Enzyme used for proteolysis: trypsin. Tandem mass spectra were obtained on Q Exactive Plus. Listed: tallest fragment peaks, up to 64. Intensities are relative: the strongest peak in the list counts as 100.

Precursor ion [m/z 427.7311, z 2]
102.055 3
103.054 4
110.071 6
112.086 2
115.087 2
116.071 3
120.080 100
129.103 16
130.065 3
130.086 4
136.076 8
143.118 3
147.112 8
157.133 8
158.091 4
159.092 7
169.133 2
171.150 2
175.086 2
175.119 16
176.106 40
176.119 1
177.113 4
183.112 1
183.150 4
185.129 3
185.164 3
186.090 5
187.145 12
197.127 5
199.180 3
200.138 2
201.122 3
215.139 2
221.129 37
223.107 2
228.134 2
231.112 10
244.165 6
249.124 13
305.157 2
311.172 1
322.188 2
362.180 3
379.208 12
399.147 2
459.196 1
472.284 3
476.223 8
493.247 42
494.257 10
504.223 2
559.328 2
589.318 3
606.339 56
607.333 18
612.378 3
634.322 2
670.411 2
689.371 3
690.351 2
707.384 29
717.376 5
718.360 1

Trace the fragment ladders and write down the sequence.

With m/z 427.7311 and charge 2+, the precursor has a neutral mass of 853.448 Da.

Take water plus a proton (19.018) as the start and read the y series from the C-terminus:
y1 175.119: +156.101 = R
y2 322.188: +147.069 = F
y3 379.208: +57.020 = G
y4 493.247: +114.039 = N
y5 606.339: +113.092 = L/I
y6 707.384: +101.045 = T
What remains between the final y ion and the whole peptide (MH+)? 147.07 = F

Match = FTINGFR, mass (calc.) = 853.445 Da. The mass differences alone cannot distinguish L from I.

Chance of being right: 0.99
Matched peaks: y1 = 175.119 | y2 = 322.188 | y3 = 379.208 | y4 = 493.247 | y5 = 606.339 | y6 = 707.384 | b2 = 249.124 | y1-NH3 = 158.091 | y2-NH3 = 305.157 | y3-NH3 = 362.180 | y4-NH3 = 476.223 | y5-NH3 = 589.318 | y6-H2O = 689.371 | y6-NH3 = 690.351 | b2-H2O = 231.112 | a2 = 221.129 | int. TI-CO = 187.145 | int. TI-H2O = 197.127 | int. IN-CO = 200.138 | int. TI = 215.139 | int. IN = 228.134 | imm R-NH3 = 112.086 | imm F = 120.080